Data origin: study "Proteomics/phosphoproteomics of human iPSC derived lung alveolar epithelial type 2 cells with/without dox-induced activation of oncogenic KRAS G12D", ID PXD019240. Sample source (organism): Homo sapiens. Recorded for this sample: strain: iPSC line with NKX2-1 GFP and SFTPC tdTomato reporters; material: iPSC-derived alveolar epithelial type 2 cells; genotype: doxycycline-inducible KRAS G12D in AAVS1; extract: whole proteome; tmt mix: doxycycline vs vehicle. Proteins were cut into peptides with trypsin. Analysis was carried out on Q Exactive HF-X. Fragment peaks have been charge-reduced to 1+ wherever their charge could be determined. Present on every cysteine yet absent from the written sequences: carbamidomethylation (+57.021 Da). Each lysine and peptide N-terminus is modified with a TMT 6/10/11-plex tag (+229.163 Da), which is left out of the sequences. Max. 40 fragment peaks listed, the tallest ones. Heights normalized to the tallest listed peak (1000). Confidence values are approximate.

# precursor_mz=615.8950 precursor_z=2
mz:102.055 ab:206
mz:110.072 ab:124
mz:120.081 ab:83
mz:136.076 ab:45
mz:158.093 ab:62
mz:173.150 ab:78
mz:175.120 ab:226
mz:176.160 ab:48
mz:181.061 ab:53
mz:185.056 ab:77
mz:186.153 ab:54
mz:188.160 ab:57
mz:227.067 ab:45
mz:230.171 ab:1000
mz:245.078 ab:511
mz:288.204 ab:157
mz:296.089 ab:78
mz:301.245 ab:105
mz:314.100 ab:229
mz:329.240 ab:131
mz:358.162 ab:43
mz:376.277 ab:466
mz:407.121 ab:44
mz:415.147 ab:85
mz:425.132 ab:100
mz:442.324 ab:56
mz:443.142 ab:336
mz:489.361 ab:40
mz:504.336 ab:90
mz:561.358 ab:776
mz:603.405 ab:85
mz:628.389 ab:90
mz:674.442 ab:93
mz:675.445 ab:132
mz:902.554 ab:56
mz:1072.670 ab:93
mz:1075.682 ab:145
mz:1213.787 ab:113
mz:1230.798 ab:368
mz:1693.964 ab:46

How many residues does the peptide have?
Number of residues: 7.

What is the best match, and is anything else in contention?
- VLADNLK (98%)

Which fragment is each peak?
230.171 cleaved tag; 376.277 y1; 329.240 b1; 301.245 a1; 628.389 b4; 603.405 y3; 442.324 b2; 902.554 y6; 489.361 y2

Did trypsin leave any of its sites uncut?
It has none.

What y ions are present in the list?
y1, y2, y3 and y6.

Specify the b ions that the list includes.
b1, b2 and b4.

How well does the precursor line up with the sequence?
Since the calculated m/z is 615.8947, the error works out to +0.4 ppm.